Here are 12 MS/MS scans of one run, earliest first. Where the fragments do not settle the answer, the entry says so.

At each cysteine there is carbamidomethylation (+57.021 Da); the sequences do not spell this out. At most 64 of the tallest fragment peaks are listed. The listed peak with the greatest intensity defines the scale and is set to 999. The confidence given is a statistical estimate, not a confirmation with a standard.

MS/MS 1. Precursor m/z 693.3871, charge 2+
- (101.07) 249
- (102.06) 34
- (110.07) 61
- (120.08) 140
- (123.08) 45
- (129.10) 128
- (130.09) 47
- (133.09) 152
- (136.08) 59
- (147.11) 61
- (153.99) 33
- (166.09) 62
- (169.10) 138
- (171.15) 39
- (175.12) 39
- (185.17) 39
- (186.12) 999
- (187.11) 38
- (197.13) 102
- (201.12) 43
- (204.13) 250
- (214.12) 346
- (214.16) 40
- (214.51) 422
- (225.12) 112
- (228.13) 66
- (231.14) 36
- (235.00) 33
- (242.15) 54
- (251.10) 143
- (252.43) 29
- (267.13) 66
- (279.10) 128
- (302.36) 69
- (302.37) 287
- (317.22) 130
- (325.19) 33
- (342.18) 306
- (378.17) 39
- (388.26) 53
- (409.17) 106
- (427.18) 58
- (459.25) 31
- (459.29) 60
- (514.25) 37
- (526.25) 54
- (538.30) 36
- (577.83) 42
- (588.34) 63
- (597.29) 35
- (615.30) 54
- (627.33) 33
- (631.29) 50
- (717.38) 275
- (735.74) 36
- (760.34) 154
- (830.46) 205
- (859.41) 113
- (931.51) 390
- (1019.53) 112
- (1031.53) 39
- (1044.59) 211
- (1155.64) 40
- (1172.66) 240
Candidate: NVQLTLEEAAIGK
Match confidence: 99%
Fragment assignments: immonium Q 101.07; immonium E 102.06; y1-H2O 129.10; y1-NH3 130.09; y1 147.11; a2 186.12; y2-NH3 187.11; y2 204.13; b2 214.12; internal QL-CO 214.16; internal VQ 228.13; internal QL 242.15; y3 317.22; b3 342.18; y4 388.26; y5 459.29; b5-H2O 538.30; y11-H2O++ 577.83; y6 588.34; y7 717.38; y8 830.46; y9 931.51; y10 1044.59; y11-NH3 1155.64; y11 1172.66

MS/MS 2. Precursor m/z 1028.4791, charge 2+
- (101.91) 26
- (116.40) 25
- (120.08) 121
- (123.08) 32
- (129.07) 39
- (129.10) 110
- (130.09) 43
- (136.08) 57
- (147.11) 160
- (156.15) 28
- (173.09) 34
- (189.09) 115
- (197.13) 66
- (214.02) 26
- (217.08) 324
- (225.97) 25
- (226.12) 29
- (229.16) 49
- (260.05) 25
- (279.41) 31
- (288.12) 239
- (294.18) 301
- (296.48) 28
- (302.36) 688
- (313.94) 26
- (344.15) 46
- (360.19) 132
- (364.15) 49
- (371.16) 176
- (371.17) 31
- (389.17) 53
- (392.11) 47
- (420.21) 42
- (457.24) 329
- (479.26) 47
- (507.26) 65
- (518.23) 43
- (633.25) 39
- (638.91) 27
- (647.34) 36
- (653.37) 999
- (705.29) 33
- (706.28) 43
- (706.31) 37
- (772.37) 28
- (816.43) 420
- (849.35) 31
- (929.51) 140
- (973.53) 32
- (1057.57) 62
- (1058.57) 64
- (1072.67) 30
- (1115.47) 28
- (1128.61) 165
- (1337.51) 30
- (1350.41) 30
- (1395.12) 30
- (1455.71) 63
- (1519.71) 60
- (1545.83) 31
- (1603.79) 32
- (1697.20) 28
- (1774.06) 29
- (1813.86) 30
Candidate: SEATFDEM(+15.99)AQIYPVYFK selected as M+1
Match confidence: 99%
Fragment assignments: immonium F 120.08; y1-H2O 129.10; y1-NH3 130.09; immonium Y 136.08; y1 147.11; internal AT 173.09; a2 189.09; internal PV 197.13; b2 217.08; b3 288.12; y2 294.18; internal YPV 360.19; internal TFD 364.15; b4-H2O 371.16; b4 389.17; internal DEM(+15.99) 392.11; y3 457.24; internal PVYF 507.26; b5-H2O 518.23; b6-H2O 633.25; y5 653.37; y6 816.43; y7 929.51; y8 1057.57; y8 isotope 1058.57; y9 1128.61; y12-CH4SO 1455.71; y12 1519.71

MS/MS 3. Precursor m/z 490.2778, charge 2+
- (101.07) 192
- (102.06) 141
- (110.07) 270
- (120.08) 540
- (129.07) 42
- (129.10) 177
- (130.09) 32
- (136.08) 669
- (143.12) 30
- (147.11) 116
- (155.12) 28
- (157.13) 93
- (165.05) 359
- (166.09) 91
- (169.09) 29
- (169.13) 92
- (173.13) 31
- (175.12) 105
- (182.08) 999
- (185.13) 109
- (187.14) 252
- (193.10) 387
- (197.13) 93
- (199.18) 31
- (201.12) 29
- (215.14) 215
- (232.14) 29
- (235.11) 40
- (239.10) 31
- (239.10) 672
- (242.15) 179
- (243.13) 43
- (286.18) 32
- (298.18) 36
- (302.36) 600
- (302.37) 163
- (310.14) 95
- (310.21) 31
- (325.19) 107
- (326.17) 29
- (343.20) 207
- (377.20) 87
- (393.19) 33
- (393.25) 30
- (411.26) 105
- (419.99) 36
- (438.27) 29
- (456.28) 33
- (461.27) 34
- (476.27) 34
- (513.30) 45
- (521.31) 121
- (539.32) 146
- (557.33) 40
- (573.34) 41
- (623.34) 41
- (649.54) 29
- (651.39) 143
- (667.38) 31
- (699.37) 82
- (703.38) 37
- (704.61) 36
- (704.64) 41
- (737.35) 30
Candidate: TLQLTIAGY
Match confidence: 50%
Next best: TIQLTIAGY, probability 50%
These differ only by I and L, which have the same mass.
Fragment assignments, assuming the first: immonium Q 101.07; internal AG 129.07; immonium Y 136.08; internal IA-CO 157.13; y1 182.08; internal IA 185.13; a2 187.14; b2-H2O 197.13; b2 215.14; y2 239.10; internal LQ 242.15; internal TIA 286.18; y3 310.14; b3-H2O 325.19; b3-NH3 326.17; b3 343.20; b4-H2O 438.27; b4 456.28; b5-H2O 539.32; b5 557.33

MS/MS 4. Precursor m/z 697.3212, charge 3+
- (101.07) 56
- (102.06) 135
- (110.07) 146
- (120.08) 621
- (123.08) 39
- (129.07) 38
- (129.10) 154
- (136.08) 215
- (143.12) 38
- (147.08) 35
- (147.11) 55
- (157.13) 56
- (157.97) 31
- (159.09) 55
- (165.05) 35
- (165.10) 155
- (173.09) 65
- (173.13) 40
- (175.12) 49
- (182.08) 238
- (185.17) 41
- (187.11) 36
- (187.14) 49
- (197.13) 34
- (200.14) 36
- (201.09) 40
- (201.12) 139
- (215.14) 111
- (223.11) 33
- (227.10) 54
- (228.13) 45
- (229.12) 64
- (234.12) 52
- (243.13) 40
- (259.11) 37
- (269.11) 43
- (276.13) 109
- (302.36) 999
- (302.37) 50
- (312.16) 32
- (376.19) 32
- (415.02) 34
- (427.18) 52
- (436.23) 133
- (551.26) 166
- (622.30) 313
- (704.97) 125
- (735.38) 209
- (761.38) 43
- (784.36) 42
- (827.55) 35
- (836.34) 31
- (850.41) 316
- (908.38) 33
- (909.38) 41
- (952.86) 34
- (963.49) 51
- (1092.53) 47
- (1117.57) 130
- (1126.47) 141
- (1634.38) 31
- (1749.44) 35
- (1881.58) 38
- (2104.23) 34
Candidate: YPFDSSQTAEIDIADFNR selected as M+1
Match confidence: 90%
Fragment assignments: immonium Q 101.07; immonium E 102.06; immonium F 120.08; immonium Y 136.08; y1 175.12; y4++ 276.13; y3 436.23; y4 551.26; y5 622.30; y6 735.38; y7 850.41; b8-H2O 908.38; b8-H2O isotope 909.38; y8 963.49; y9 1092.53; b10 1126.47

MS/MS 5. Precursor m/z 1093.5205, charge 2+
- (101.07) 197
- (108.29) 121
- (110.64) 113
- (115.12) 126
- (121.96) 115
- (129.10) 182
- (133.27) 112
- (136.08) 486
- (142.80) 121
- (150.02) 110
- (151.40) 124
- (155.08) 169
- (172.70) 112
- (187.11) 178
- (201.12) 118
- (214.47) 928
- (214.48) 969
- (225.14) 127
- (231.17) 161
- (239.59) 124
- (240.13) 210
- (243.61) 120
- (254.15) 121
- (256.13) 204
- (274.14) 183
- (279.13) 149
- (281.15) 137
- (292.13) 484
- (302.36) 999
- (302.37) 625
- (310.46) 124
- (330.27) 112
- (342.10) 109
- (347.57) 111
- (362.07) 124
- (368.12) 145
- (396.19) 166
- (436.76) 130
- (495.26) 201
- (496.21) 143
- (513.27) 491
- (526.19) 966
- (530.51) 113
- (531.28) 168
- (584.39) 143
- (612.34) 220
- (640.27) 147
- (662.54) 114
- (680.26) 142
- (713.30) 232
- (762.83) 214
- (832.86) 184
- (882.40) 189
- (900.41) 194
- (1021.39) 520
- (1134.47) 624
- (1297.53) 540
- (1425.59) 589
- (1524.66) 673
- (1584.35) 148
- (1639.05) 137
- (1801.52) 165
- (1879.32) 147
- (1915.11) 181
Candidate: SAHDDPGPEDIYQVGTVSSVL
Match confidence: 90%
Fragment assignments: immonium Q 101.07; immonium Y 136.08; y2 231.17; internal VSS-H2O 256.13; internal VSS 274.14; internal HDD 368.12; internal PGPED 496.21; b5 526.19; b12-H2O++ 640.27; b7 680.26; b13++ 713.30; b14++ 762.83; b16-H2O++ 832.86; b17-H2O++ 882.40; b10 1021.39; b11 1134.47; b12 1297.53; b13 1425.59; b14 1524.66

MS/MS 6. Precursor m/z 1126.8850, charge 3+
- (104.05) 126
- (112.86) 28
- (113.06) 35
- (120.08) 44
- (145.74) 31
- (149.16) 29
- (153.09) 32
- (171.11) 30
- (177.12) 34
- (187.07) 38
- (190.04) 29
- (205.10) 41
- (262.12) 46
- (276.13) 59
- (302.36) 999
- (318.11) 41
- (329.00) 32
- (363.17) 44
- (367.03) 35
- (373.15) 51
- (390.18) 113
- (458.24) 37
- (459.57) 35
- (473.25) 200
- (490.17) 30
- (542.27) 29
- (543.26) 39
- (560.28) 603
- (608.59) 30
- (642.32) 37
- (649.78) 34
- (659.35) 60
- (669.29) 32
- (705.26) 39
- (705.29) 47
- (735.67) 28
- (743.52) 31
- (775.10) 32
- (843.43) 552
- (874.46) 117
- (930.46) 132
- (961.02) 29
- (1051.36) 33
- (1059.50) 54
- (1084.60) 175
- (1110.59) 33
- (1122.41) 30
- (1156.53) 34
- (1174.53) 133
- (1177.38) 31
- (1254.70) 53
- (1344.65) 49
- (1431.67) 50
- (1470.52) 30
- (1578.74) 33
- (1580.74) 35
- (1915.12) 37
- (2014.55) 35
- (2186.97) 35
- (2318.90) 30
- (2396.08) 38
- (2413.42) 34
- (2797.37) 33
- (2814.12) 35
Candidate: QFN(+0.98)IGVQNTGGGPISNLTFSGLDESPSVSPNSR selected as M+1
Match confidence: 30%
Next best: QFNIGVQN(+0.98)TGGGPISNLTFSGLDESPSVSPNSR selected as M+1, probability 20%; QFNIGVQNTGGGPISN(+0.98)LTFSGLDESPSVSPNSR selected as M+1, probability 15%; QFNIGVQNTGGGPISNLTFSGLDESPSVSPNSR selected as M+2, probability 15%; another sequence or form, probability 20%
Deamidation and a 13C precursor both add about 1 Da.
Fragment assignments, assuming the first: immonium F 120.08; internal IG 171.11; b2 276.13; a3 363.17; b3-H2O 373.15; y4 473.25; y5-H2O 542.27; b5-H2O 543.26; y5 560.28; b6-H2O 642.32; y6 659.35; y8 843.43; y9 930.46; y10 1059.50; b12-H2O 1156.53; y13 1344.65; y14 1431.67; y15 1578.74

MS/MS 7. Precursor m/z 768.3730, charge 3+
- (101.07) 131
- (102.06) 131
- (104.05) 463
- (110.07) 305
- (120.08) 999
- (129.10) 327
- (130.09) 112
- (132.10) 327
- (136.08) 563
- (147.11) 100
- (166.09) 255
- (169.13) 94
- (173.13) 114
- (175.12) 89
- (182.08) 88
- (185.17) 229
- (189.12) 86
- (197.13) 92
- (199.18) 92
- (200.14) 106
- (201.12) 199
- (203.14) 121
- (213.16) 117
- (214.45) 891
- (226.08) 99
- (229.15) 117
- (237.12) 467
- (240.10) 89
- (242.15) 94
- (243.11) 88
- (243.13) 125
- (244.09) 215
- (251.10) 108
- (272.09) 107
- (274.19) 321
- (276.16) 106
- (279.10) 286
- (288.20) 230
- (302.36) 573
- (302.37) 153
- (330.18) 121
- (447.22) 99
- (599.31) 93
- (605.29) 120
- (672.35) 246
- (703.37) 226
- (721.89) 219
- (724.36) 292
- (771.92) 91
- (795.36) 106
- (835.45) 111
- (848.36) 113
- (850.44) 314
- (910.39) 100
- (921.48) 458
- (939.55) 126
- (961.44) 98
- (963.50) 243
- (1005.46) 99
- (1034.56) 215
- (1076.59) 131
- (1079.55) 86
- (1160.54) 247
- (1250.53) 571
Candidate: QQASIAYENMMIAFSNQNIK selected as M+2
Match confidence: 85%
Next best: another sequence or form, probability 15%
Fragment assignments: a1 101.07; immonium E 102.06; immonium M 104.05; immonium F 120.08; y1-H2O 129.10; y1-NH3 130.09; immonium Y 136.08; y1 147.11; b2-NH3 240.10; b6 599.31; y6 703.37; y7 850.44; y8 921.48; b9 1005.46; y9 1034.56; b11-NH3 1250.53

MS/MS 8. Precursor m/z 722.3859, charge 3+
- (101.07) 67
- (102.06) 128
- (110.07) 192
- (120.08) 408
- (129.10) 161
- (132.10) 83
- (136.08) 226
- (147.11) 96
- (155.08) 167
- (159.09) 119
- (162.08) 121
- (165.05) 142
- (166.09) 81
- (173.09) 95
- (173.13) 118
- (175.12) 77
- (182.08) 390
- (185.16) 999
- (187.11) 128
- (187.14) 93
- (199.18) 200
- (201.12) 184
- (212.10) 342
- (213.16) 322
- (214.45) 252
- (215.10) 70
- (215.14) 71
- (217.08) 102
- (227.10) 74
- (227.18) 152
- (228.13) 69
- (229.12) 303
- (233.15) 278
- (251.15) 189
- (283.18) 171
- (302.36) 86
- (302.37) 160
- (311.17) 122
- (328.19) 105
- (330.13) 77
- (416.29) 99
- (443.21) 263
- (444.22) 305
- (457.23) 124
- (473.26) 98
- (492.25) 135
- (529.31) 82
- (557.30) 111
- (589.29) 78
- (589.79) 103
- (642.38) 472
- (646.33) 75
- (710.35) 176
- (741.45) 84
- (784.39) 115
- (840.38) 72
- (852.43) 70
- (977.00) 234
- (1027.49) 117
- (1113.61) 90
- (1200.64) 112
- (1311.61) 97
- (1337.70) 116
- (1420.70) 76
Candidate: LVTSNDVVHSWWVPELGVK
Match confidence: 90%
Fragment assignments: immonium E 102.06; immonium H 110.07; y1-H2O 129.10; y1 147.11; immonium W 159.09; a2 185.16; b2 213.16; y4 416.29; y6 642.38; y7 741.45; y17++ 977.00; y9 1113.61; y10 1200.64; y11 1337.70

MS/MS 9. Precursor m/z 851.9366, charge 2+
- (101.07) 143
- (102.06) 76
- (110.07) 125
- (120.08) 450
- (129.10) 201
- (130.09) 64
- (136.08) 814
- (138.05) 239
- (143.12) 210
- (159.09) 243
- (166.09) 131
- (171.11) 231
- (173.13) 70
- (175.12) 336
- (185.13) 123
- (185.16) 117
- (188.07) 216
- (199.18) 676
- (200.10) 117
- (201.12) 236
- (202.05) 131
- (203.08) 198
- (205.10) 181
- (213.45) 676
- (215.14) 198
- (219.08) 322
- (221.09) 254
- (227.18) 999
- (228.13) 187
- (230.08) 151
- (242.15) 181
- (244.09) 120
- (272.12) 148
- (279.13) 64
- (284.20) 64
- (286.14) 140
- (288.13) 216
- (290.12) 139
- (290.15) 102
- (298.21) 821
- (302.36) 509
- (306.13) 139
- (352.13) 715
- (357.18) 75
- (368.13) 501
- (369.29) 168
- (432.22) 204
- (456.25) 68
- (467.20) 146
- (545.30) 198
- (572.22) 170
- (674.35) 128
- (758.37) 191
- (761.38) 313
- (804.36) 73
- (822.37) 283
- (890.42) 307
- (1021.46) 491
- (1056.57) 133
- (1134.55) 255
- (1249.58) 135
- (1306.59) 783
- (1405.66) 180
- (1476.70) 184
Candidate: LLAVGDLMESQ(+0.98)LAADR
Match confidence: 99%
Fragment assignments: immonium E 102.06; y1 175.12; a2 199.18; b2 227.18; internal AVG 228.13; internal VGD 272.12; internal LAV 284.20; internal GDL 286.14; y2 290.15; b3 298.21; y4 432.22; y5 545.30; y6 674.35; y7 761.38; y8 890.42; y9 1021.46; y10 1134.55; y11 1249.58; y12 1306.59; y13 1405.66; y14 1476.70

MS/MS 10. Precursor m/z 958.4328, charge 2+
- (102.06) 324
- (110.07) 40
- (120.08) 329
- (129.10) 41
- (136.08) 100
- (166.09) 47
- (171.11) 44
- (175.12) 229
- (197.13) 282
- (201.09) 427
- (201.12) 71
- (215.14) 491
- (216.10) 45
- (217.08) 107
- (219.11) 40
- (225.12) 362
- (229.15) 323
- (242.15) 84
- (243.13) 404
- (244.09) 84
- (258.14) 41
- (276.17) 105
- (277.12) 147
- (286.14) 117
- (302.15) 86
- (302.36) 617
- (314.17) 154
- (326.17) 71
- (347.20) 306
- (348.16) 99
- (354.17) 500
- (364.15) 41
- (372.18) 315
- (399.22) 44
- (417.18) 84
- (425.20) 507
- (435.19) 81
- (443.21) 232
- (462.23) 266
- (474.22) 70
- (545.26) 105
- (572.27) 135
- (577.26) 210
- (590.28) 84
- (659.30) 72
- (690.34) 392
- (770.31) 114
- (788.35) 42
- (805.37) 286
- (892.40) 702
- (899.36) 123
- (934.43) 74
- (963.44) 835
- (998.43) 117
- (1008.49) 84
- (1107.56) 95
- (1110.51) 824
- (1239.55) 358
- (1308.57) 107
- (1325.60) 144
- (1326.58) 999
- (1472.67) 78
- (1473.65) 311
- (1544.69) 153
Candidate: ELEAFSQ(+0.98)FASDLDDATR
Match confidence: 99%
Fragment assignments: a1 102.06; immonium F 120.08; y1 175.12; internal EA 201.09; a2 215.14; internal SQ(+0.98) 217.08; internal AF 219.11; b2-H2O 225.12; b2 243.13; y2 276.17; internal Q(+0.98)F 277.12; internal LEA 314.17; y3 347.20; internal EAF 348.16; b3-H2O 354.17; internal FSQ(+0.98) 364.15; b3 372.18; b4-H2O 425.20; internal EAFS 435.19; b4 443.21; y4 462.23; b5-H2O 572.27; y5 577.26; b5 590.28; b6-H2O 659.30; y6 690.34; b7-H2O 788.35; y7 805.37; y8 892.40; y9 963.44; y10 1110.51; y11 1239.55; y12-H2O 1308.57; y12 1326.58; y13 1473.65; y14 1544.69

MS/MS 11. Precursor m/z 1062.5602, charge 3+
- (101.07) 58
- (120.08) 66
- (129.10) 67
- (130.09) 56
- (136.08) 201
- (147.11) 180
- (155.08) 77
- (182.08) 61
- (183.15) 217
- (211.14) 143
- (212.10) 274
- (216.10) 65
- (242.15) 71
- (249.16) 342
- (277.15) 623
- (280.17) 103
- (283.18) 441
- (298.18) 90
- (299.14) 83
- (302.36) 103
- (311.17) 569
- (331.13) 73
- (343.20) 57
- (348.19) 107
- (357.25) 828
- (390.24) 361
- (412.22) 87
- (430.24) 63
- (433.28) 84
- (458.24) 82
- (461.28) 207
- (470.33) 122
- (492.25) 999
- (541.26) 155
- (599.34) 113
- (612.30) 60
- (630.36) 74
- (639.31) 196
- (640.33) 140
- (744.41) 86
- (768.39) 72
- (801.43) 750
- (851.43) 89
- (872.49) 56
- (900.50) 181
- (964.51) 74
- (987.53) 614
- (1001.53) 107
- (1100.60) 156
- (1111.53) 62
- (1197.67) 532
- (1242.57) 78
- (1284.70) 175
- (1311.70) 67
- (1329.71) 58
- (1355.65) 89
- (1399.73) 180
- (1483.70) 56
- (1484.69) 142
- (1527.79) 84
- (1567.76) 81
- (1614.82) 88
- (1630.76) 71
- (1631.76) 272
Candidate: YIIAPSNLEVGATIQSGADSPISVGNCLPLK selected as M+1
Match confidence: 99%
Fragment assignments: immonium Q 101.07; y1-H2O 129.10; y1-NH3 130.09; immonium Y 136.08; y1 147.11; internal PI-CO 183.15; internal PI 211.14; internal QS 216.10; internal IQ 242.15; a2 249.16; b2 277.15; internal SPI-H2O 280.17; internal SPI 298.18; internal PSN 299.14; internal SGAD 331.13; internal TIQ 343.20; y3 357.25; b3 390.24; internal PSNL 412.22; a4 433.28; b4 461.28; y4 470.33; internal PSNLE 541.26; y11++ 599.34; y5 630.36; internal PSNLEV 640.33; y6 744.41; y7 801.43; b8 872.49; y8 900.50; y9 987.53; b9 1001.53; b10 1100.60; y11 1197.67; y12 1284.70; b13-H2O 1311.70; b13 1329.71; y13 1399.73; y15 1527.79; y16 1614.82

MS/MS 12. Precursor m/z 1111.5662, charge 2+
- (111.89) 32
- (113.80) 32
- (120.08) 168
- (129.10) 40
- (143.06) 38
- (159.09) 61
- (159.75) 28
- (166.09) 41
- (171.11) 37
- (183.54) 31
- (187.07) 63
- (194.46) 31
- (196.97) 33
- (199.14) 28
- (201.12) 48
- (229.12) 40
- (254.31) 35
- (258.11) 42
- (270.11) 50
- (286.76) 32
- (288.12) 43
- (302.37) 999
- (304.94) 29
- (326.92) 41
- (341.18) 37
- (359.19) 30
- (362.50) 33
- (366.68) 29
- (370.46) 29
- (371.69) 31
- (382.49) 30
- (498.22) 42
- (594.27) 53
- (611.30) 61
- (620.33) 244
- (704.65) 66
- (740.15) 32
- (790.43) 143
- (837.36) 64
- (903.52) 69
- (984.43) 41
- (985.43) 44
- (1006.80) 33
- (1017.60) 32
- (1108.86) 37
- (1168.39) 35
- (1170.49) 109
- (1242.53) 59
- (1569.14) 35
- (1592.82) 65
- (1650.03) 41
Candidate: EGTVEIEFDNAIIAVGSESIK selected as M+1
Match confidence: 90%
Fragment assignments: immonium F 120.08; y1-H2O 129.10; b2 187.07; b3-H2O 270.11; b3 288.12; b5-H2O 498.22; b6-H2O 611.30; y6 620.33; y8 790.43; y9 903.52; y15 1592.82

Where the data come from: The sample was obtained from Legionella pneumophila. The sample was digested using trypsin. Mass spectrometer: Q Exactive. Fragmentation method: HCD.